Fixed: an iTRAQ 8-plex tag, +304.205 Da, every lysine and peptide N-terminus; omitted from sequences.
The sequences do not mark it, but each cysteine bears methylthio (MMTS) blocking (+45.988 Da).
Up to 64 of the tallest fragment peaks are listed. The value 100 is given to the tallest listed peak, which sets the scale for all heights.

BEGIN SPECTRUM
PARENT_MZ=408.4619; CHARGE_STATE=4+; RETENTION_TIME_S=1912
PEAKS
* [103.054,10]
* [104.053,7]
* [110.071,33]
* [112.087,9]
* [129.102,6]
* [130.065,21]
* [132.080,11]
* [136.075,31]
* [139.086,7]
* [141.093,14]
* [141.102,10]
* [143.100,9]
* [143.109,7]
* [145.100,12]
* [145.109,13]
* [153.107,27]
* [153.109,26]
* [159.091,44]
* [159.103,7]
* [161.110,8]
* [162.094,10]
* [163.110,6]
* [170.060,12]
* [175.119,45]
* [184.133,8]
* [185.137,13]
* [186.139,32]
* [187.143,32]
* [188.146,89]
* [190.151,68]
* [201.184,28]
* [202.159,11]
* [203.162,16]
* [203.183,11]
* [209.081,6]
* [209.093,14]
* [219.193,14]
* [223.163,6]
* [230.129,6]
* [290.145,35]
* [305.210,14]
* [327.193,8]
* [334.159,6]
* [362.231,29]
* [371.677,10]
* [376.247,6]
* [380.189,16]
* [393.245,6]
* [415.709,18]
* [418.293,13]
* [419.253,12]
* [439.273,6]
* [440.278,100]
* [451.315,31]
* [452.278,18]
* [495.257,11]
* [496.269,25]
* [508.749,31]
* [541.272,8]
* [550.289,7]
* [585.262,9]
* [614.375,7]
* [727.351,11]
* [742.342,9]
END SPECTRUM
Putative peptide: FYWAPTRDDR
Chance of being right: 0.99
Monoisotopic mass: 1629.8206 Da | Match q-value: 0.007 | Residues the ladder does not order: P5-D8
Peak assignments: 112.087 immonium R-17; 136.075 immonium Y; 159.091 immonium W; 175.119 y1; 290.145 y2; 305.210 intact tag; 371.677 y6-17(2+); 380.189 y6(2+); 415.709 y7(2+); 452.278 b1; 508.749 y8(2+); 585.262 internal-PTRDD; 742.342 y6-17

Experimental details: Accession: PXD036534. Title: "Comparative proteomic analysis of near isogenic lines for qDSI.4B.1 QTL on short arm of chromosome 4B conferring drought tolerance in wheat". organism=Triticum aestivum. The sample: strain: near-isogenic line pair qDSI.4B.1-8; material: flag leaf; time: 7 days after anthesis; fraction: 8. Protein cleavage by trypsin. Data acquired on Q Exactive HF.